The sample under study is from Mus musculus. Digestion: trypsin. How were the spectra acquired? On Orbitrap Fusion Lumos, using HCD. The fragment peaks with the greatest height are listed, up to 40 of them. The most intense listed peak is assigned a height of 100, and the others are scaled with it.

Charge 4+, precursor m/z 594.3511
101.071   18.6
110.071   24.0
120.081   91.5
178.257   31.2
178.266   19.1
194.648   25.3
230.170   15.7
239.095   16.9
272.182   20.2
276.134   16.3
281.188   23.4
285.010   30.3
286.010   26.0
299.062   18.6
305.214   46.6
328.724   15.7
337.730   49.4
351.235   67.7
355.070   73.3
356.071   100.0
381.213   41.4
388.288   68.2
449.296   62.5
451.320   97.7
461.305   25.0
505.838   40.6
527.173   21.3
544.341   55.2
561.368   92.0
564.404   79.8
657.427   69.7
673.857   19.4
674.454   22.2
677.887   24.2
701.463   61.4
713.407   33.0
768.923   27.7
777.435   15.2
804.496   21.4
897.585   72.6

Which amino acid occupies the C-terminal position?
It is lysine (K).

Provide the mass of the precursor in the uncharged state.
2373.375 Da; that is (m/z − 1.00728) times 4.

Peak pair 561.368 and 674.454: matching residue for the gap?
The separation is 113.086, consistent with leucine or isoleucine (L/I) at residue mass 113.084.

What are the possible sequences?
QK[TMTpro]LFQADNDLPVHLK[TMTpro] - high, 99%

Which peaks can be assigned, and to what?
a1: 101.071
immonium H: 110.071
immonium F: 120.081
b2-H2O++: 272.182
internal FQ: 276.134
b2++: 281.188
cleaved tag: 305.214
b3-H2O++: 328.724
b3++: 337.730
y3++: 351.235
y5++: 449.296
y1: 451.320
y6++: 505.838
b2-NH3: 544.341
b2: 561.368
y2: 564.404
b3-NH3: 657.427
b9-H2O++: 673.857
b3: 674.454
y9++: 677.887
y3: 701.463
y10++: 713.407
y11-NH3++: 768.923
y11++: 777.435
b4-NH3: 804.496
y5: 897.585

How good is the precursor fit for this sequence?
The mass error is +3.7 ppm, as the calculated m/z is 594.3489.

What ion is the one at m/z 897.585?
Assignment for m/z 897.585: y5, i.e. the last 5 residues (PVHLK), charge 1+.